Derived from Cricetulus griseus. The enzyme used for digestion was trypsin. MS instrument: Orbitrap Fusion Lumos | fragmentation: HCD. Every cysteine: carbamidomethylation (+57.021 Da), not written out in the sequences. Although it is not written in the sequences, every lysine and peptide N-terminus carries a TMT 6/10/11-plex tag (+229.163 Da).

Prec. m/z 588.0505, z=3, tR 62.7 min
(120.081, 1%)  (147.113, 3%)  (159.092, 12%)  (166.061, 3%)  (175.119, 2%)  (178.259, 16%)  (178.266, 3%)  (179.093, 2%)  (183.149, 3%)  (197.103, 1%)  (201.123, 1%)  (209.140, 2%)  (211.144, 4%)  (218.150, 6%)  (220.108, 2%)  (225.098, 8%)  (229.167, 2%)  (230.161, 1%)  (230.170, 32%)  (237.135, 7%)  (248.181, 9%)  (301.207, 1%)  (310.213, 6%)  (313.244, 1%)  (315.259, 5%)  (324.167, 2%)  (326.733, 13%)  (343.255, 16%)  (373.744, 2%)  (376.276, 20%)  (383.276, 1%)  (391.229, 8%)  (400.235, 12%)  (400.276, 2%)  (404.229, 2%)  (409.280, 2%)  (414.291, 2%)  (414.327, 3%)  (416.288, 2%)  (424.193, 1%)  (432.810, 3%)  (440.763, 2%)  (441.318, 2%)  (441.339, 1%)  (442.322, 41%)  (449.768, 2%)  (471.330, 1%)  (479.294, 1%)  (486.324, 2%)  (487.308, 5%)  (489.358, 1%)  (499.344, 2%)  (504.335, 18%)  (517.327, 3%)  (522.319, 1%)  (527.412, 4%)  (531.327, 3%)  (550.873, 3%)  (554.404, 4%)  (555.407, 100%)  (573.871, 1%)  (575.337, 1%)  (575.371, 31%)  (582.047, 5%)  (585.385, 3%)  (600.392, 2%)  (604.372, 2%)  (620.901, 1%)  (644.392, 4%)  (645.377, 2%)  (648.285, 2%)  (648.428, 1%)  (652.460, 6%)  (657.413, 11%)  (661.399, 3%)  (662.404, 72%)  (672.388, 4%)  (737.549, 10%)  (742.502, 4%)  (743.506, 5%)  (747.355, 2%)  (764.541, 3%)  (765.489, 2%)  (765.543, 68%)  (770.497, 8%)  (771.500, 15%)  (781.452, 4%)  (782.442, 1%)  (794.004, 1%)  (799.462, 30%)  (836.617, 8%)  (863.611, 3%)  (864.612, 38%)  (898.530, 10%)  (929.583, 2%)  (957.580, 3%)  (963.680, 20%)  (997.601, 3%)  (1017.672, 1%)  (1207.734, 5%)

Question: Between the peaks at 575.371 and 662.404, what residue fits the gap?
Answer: The gap is 87.033, which matches serine (S), residue mass 87.032.

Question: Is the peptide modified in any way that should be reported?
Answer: Nope.

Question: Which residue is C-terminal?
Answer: Residue: lysine (K).

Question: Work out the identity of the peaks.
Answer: int(IP-CO) at 183.15 | int(HS-CO) at 197.10 | int(VH-CO) at 209.14 | int(IP) at 211.14 | int(HS) at 225.10 | intact tag at 230.17 | int(VH) at 237.14 | int(VIP) at 310.21 | a1 at 315.26 | int(VHS) at 324.17 | b1 at 343.26 | y1 at 376.28 | y5-H2O^2 at 391.23 | y5^2 at 400.24 | int(PLVV) at 409.28 | a2 at 414.33 | int(HSAQ) at 424.19 | y6-H2O^2 at 440.76 | b2 at 442.32 | y6^2 at 449.77 | y2-H2O at 486.32 | y2-NH3 at 487.31 | y2 at 504.34 | a3 at 527.41 | b8^2 at 550.87 | b3 at 555.41 | y3 at 575.37 | precursor-H2O^3 at 582.05 | b9-H2O^2 at 585.39 | y9^2 at 604.37 | b10-H2O^2 at 620.90 | y4-H2O at 644.39 | y4-NH3 at 645.38 | b4 at 652.46 | y4 at 662.40 | a5 at 737.55 | b5 at 765.54 | y5-H2O at 781.45 | y5-NH3 at 782.44 | y5 at 799.46 | a6 at 836.62 | b6 at 864.61 | y6 at 898.53 | b7 at 963.68 | y7 at 997.60 | y9 at 1207.73

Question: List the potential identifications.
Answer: LVIPLVVHSAQK (prob. 0.99)